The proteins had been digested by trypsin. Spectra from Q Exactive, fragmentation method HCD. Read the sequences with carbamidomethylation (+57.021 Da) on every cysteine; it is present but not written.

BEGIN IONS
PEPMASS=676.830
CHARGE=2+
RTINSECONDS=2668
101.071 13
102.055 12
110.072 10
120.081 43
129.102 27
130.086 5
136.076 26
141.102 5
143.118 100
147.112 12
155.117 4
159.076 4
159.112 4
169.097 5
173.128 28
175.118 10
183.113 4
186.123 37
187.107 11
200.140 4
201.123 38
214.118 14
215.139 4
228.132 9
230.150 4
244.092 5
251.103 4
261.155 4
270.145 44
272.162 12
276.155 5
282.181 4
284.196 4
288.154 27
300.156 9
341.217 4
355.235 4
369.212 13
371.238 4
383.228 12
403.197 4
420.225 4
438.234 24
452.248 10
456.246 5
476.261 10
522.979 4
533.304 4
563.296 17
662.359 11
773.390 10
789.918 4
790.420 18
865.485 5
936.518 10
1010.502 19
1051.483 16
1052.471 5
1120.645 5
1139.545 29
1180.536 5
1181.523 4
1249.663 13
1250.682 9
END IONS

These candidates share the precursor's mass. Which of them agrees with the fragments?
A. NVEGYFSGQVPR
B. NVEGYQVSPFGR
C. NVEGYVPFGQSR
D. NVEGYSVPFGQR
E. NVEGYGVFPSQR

NVEGYQVSPFGR, listed as B.

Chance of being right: 0.99
Fragment annotation:
120.08: imm. F
186.12: a2
1139.55: y10
136.08: imm. Y
1010.50: y9
790.42: y7
563.30: y5
214.12: b2
101.07: imm. Q
102.06: imm. E
662.36: y6
175.12: y1
773.39: y7-NH3
476.26: y4